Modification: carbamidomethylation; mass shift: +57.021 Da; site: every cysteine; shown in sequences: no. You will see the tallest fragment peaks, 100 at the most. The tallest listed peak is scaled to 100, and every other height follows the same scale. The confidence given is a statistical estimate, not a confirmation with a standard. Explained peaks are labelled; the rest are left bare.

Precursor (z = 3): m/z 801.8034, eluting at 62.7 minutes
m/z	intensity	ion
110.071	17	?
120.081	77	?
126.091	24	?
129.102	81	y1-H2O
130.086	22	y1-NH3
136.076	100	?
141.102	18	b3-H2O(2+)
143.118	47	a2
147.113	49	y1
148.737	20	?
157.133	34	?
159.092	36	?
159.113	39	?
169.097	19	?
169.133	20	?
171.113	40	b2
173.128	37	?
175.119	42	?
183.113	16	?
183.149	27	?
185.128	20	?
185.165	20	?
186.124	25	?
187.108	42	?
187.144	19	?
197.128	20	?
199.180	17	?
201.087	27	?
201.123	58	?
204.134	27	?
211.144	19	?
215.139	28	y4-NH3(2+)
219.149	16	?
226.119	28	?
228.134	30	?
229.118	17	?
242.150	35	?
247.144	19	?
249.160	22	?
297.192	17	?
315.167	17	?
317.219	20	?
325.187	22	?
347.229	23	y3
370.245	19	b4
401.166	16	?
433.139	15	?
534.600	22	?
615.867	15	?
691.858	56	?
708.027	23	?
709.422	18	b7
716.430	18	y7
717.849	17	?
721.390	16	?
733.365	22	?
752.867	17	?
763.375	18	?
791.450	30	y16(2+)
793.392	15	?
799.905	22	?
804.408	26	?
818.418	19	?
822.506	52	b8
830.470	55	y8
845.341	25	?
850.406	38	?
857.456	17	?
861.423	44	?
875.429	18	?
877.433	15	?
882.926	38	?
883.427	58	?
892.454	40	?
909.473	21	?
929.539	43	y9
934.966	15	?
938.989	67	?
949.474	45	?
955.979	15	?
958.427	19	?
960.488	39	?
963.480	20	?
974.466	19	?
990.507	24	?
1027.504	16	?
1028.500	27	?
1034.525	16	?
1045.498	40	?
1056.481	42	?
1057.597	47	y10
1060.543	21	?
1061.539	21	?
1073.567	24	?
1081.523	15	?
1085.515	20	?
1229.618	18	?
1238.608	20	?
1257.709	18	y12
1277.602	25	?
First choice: IGKAPIEIPAGVTVQVNGNVVTVK (probable, 90%)
Calculated mass: 2402.3897 Da
Precursor error: -0.6 ppm
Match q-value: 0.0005
Observed mass: 2402.388 Da
Stretches of unproven order: I1-G2, K3-A4, P5-E7, P9-V12, T13-V14, G18-V21, T22-V23

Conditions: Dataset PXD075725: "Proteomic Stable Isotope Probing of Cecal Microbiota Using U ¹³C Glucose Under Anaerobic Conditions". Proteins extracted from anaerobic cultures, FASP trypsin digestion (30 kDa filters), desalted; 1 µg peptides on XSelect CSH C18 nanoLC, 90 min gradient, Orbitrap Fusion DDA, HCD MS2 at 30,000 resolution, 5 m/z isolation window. The sample: organism: mouse cecal microbiota; treatment: 100% U-13C glucose labelling; medium: deoxygenated M9 medium with 0.3 g/L sodium thioglycolate; setting: anaerobic incubation. Proteins were cut into peptides with trypsin. Spectra were acquired by HCD fragmentation; the instrument was Orbitrap Fusion Lumos.